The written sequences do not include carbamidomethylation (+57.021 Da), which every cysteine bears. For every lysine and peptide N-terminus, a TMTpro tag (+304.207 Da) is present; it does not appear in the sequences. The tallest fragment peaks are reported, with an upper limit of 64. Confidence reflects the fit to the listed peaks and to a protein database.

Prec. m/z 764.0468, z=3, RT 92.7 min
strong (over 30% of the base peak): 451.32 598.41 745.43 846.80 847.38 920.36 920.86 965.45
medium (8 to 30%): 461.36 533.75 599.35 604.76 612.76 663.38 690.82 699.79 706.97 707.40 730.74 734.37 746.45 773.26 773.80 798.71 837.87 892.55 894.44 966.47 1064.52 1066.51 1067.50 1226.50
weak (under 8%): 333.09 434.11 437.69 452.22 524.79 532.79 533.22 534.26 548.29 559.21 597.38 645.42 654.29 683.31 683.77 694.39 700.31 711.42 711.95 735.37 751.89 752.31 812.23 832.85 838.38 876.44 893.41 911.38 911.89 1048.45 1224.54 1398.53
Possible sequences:
* GVSWCATCDGFFFK, probability 0.99
PTMs: only the fixed ones
Formula: C93[13C]14H154N20[15N]4O27S2
Theoretical neutral mass: 2289.1208 Da
Mass error: -1.0 ppm
Share of listed intensity explained: 72%
Bonds covered: 11 of 13
Measured neutral mass: 2289.119 Da
Order taken from the database: G1-V2, D9-G10
What each peak is:
y1 451.32
y1 13C 452.22
b2 461.36
b7-H2O++ 524.79
y6++ 532.79
b7++ 533.75
b3 548.29
y2 598.41
y2 13C 599.35
y7++ 612.76
y8-H2O++ 654.29
y8++ 663.38
b10-H2O++ 690.82
b10++ 699.79
b4 734.37
b4 13C 735.37
y3 745.43
y3 13C 746.45
b11++ 773.26
b12-H2O++ 837.87
b12++ 846.80
b5-H2O 876.44
y4 892.55
y4 13C 893.41
b5 894.44
b13-H2O++ 911.38
b13++ 920.36
b6 965.45
b6 13C 966.47
b7-H2O 1048.45
y6 1064.52
b7 1066.51
b7 13C 1067.50
y7 1224.54
b8 1226.50
b10 1398.53

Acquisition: Sample species: Streptomyces formicae. Sample details: material: whole-cell biomass; medium: SFM agar; time: 5 days growth. The protease here was trypsin. The fragmentation method was CID, and the measurements were made on Orbitrap Eclipse. Expect fragment mass errors of up to 0.5 m/z.